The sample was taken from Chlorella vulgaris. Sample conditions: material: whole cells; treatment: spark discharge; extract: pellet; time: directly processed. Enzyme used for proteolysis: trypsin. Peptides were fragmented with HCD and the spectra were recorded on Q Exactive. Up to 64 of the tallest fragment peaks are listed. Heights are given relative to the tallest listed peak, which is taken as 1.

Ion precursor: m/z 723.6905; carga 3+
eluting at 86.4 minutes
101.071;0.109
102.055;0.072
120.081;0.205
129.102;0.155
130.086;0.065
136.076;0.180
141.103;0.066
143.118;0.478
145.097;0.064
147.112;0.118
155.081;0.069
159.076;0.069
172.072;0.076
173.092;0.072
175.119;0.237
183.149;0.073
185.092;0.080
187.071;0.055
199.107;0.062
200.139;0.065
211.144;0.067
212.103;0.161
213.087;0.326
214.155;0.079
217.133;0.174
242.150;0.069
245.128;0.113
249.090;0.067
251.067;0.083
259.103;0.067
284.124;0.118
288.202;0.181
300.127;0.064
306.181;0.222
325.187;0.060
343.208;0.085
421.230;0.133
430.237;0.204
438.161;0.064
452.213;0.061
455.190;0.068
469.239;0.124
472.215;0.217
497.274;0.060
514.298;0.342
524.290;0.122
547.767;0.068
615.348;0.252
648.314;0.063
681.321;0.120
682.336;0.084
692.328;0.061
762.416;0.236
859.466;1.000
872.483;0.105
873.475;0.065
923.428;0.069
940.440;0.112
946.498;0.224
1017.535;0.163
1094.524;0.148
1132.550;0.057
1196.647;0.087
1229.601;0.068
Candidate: ATGNQPISGNPDASPFTPELR
Confidence in the match: 0.99
Modified residues: none
Monoisotopic mass: 2168.0498 Da
Backbone bonds with an ion: 11 of 20
From protein: Uncharacterized protein (D9Q98_002484, A0A9D4YZE3)
Protein positions: 131-151
Measured neutral mass: 2168.050 Da
Order not fixed by the main ion series: A1-T2, G3-Q5, P6-N10, P11-D12, P18-E19
Assigned peaks:
175.119 y1
288.202 y2
514.298 y4
615.348 y5
762.416 y6
859.466 y7
430.237 y7^2
946.498 y8
1017.535 y9
173.092 b2
472.215 b5
940.440 b10
497.274 y4-NH3
421.230 y7-H2O^2
692.328 y13-NH3^2
155.081 b2-H2O
212.103 b3-H2O
455.190 b5-NH3
923.428 b10-NH3
145.097 a2
159.076 int. TG
172.072 int. GN
183.149 int. PI-CO
185.092 int. SP
187.071 int. DA
199.107 int. TP
211.144 int. PI
213.087 int. PD
217.133 int. PF-CO
245.128 int. PF
259.103 int. SGN
284.124 int. PDA
469.239 int. PISGN
101.071 imm Q
102.055 imm E
120.081 imm F